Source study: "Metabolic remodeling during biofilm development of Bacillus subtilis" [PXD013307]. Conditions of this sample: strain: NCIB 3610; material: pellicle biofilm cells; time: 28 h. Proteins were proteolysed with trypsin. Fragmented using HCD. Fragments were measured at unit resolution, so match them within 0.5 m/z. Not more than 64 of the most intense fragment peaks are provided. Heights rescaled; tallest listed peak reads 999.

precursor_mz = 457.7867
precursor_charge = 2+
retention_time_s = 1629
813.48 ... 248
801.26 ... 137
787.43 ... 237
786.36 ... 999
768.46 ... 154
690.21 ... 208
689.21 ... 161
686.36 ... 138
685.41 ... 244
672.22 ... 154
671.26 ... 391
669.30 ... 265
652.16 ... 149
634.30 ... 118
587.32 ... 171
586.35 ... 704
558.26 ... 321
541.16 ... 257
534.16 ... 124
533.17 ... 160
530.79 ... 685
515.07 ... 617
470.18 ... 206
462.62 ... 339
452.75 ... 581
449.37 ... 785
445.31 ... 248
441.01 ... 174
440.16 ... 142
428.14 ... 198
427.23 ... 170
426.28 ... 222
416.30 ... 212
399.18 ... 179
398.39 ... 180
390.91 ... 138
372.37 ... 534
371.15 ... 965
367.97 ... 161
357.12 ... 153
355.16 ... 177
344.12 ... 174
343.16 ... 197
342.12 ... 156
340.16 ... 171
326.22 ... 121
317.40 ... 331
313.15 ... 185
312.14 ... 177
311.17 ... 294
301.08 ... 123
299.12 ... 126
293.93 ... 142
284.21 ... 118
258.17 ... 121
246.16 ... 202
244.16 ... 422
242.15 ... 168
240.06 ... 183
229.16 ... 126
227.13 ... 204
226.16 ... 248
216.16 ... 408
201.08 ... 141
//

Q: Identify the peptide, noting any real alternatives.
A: KDLLQAVK, 0.99

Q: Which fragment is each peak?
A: 246.16 = y2, 317.40 = y3, 445.31 = y4, 558.26 = y5, 671.26 = y6, 786.36 = y7, 244.16 = b2, 357.12 = b3, 470.18 = b4, 669.30 = b6, 768.46 = b7, 299.12 = y3-H2O, 226.16 = b2-H2O, 340.16 = b3-NH3, 216.16 = a2, 672.22 = y6+i, 787.43 = y7+i

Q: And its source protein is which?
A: UDP-N-acetylmuramoyl-tripeptide--D-alanyl-D-alanine ligase (murF, P96613), residues 418 to 425.

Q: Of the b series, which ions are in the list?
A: b2, b3, b4, b6 and b7.